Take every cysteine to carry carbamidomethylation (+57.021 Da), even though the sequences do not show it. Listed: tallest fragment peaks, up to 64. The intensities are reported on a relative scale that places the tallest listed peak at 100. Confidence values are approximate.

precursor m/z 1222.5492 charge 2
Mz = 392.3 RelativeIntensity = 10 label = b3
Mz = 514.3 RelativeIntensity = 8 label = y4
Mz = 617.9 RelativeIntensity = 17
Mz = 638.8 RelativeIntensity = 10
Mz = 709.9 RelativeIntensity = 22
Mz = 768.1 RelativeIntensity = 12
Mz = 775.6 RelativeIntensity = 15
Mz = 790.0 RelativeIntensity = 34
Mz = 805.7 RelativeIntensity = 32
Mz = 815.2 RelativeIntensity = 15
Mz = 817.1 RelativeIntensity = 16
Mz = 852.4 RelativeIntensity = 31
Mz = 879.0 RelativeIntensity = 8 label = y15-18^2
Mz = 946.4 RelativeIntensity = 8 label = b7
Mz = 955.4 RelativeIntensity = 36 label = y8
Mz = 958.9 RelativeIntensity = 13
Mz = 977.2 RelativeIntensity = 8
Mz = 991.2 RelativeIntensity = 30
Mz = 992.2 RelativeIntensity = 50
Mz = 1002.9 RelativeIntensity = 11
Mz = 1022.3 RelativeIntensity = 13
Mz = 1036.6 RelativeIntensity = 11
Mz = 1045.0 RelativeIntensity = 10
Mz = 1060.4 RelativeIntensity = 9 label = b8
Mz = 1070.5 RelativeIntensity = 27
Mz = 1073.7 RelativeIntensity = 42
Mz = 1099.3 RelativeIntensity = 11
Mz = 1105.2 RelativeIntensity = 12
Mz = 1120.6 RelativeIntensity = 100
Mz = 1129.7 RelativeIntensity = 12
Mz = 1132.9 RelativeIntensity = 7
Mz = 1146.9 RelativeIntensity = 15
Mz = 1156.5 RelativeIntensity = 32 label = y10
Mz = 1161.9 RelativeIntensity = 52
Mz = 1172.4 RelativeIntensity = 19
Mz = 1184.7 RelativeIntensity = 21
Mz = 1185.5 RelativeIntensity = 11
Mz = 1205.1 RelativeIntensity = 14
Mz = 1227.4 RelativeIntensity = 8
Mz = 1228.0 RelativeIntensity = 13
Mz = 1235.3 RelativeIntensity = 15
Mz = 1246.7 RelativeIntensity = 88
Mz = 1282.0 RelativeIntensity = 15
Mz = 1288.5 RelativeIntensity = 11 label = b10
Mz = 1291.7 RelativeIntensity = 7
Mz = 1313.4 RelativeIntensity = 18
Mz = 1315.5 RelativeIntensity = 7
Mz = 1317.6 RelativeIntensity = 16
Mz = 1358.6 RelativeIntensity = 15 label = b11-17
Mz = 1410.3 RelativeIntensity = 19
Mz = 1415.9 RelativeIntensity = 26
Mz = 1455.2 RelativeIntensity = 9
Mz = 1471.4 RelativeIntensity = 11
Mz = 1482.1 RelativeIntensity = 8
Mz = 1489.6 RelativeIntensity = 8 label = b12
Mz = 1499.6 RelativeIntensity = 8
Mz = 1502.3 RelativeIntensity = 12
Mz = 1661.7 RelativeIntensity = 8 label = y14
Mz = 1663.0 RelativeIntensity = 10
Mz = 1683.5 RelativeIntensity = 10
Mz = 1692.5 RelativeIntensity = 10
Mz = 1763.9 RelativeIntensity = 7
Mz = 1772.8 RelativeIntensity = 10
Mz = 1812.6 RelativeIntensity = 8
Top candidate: IYDYDLYNDISNPDDNPELR
Probability correct: 0.90
Modified residues: none; Chemical formula: C107H154N26O40; Monoisotopic mass: 2443.0816 Da; Precursor mass error: +0.9 ppm; Intensity explained: 13%; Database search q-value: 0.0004; Protein: Lipoxygenase (KP509_04G084600, A0A8T2V200); Species: Ceratopteris richardii; Observed mass: 2443.084 Da; Residues the ladder does not order: I1-D3, Y4-L6, D9-I10, S11-N12, P13-N16, P17-R20

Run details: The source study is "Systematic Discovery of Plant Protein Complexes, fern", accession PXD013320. The sample material stems from Ceratopteris richardii. Recorded for this sample: run type: fraction series; material: frond extract; extract: native extract, size exclusion chromatography. The digestion used trypsin. MS instrument: Orbitrap Fusion. Expect fragment mass errors of up to 0.5 m/z.